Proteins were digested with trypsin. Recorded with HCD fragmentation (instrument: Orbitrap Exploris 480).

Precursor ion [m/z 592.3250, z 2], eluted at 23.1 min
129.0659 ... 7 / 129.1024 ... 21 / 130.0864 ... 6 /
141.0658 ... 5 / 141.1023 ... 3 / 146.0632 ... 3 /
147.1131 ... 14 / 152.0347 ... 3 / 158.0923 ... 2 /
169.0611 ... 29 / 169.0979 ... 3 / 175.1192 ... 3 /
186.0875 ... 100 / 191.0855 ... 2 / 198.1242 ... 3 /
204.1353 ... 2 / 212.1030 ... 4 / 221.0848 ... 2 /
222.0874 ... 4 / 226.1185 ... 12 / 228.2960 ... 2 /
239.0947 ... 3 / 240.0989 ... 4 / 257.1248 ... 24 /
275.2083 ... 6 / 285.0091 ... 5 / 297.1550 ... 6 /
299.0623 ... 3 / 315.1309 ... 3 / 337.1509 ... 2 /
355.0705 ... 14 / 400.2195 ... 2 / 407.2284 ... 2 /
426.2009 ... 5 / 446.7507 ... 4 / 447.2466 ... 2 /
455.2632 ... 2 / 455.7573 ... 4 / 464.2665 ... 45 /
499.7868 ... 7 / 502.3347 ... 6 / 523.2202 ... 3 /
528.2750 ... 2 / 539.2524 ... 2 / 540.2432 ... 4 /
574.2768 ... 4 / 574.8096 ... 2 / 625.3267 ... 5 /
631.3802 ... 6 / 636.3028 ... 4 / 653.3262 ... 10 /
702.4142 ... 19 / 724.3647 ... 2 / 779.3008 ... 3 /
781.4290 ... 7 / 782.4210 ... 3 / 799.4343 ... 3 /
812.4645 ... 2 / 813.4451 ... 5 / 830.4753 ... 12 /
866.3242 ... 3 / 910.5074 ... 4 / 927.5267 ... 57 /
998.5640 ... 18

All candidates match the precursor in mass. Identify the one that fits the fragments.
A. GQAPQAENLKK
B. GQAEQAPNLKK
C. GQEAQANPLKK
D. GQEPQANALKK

Answer: A, GQAPQAENLKK. b and y ions matched in the spectrum: 12 for A, 9 for B, 6 for C and 7 for D.

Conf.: 0.99
Ion assignments: 147.1131 [y1] | 275.2083 [y2] | 502.3347 [y4] | 631.3802 [y5] | 702.4142 [y6] | 830.4753 [y7] | 927.5267 [y8] | 464.2665 [y8^2+] | 998.5640 [y9] | 499.7868 [y9^2+] | 186.0875 [b2] | 257.1248 [b3] | 129.1024 [y1-18] | 130.0864 [y1-17] | 812.4645 [y7-18] | 813.4451 [y7-17] | 407.2284 [y7-17^2+] | 910.5074 [y8-17] | 455.2632 [y8-18^2+] | 455.7573 [y8-17^2+] | 169.0611 [b2-17] | 240.0989 [b3-17] | 337.1509 [b4-17] | 158.0923 [a2] | 141.1023 [internal AP-28] | 169.0979 [internal AP] | 198.1242 [internal PQ-28] | 226.1185 [internal PQ] | 297.1550 [internal QAP] | 315.1309 [internal AEN] | 426.2009 [internal PQAE] | 540.2432 [internal PQAEN] | 653.3262 [internal PQAENL]